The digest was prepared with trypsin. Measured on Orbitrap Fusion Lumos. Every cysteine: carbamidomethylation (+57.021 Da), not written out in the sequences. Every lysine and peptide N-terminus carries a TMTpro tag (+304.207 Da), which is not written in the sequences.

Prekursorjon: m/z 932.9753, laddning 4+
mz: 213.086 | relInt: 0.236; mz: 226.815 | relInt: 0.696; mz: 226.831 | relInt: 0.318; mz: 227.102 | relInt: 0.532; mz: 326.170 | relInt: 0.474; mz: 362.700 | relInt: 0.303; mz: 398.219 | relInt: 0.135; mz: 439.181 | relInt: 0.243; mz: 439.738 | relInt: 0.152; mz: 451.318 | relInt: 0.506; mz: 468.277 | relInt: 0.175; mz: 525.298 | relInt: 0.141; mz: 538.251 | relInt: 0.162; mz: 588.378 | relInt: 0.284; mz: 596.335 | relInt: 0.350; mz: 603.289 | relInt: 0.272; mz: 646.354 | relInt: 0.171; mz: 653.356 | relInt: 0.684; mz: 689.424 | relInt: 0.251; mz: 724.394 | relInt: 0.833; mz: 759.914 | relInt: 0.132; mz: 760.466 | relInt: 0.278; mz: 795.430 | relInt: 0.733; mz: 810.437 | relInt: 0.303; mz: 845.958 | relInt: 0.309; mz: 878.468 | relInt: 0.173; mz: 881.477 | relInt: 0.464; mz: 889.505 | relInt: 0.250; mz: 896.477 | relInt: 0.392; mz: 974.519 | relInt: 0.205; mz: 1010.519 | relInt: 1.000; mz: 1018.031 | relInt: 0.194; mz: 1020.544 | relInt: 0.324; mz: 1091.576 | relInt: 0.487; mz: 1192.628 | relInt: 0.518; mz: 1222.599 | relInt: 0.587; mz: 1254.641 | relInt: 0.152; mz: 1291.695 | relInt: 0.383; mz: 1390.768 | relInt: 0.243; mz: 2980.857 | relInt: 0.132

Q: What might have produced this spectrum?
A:
#1 YGAGAATNPDPEVFSWAATQVVTAMEATHK (prob. 99%)

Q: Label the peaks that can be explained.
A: {"213.09": "internal-PD", "227.10": "internal-PE", "326.17": "internal-PEV", "439.18": "internal-PDPE", "451.32": "y1", "468.28": "b1", "525.30": "b2", "538.25": "internal-PDPEV", "588.38": "y2", "596.34": "b3", "646.35": "y9^2+", "653.36": "b4", "689.42": "y3", "724.39": "b5", "759.91": "y11^2+", "760.47": "y4", "795.43": "b6", "810.44": "y12^2+", "845.96": "y13^2+", "878.47": "b7-H2O", "881.48": "y14^2+", "889.51": "y5", "896.48": "b7", "974.52": "y15^2+", "1010.52": "b8", "1018.03": "y16^2+", "1020.54": "y6", "1091.58": "y7", "1192.63": "y8", "1222.60": "b10", "1291.70": "y9", "1390.77": "y10"}

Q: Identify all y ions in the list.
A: y1, y2, y3, y4, y5, y6, y7, y8, y9, y10, y11, y12, y13, y14, y15 and y16.

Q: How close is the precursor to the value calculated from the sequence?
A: Computed m/z 932.9773, giving -2.2 ppm error.

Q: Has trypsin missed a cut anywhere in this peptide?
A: It has none.

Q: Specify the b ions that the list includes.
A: b1, b2, b3, b4, b5, b6, b7, b8 and b10.